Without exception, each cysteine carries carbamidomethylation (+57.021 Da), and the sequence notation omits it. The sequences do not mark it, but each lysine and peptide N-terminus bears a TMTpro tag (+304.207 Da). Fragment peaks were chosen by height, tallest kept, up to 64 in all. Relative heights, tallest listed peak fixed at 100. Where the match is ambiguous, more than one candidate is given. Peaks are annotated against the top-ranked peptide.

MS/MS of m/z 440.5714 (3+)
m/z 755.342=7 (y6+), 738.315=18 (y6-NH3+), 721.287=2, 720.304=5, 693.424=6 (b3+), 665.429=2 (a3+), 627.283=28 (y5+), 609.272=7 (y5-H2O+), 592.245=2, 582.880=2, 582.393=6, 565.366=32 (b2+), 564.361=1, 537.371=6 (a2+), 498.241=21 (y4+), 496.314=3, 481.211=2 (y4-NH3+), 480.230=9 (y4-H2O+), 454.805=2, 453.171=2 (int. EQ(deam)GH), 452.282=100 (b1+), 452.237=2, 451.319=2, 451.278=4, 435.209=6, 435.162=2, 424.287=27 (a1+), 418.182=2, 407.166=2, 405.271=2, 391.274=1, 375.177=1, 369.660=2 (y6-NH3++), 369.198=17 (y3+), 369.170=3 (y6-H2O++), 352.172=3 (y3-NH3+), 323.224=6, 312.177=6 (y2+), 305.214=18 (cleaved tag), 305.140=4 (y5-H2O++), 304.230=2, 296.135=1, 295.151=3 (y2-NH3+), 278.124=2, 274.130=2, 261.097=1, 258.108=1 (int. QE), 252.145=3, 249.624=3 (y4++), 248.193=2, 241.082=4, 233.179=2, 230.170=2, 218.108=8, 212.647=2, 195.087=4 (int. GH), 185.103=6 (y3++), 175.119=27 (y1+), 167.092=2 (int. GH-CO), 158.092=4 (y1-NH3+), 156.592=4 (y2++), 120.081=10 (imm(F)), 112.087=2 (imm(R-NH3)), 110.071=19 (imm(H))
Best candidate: FLQEQ(deam)GHR
Match probability: 99%
Competing matches: none in contention
PTMs: deamidation on Q5
Elemental formula: C52[13C]7H91N15[15N]2O17
Share of listed intensity explained: 83%
Species: Homo sapiens

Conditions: The sample under study is from Homo sapiens. Protease: trypsin. These are HCD spectra acquired on Orbitrap Exploris 480.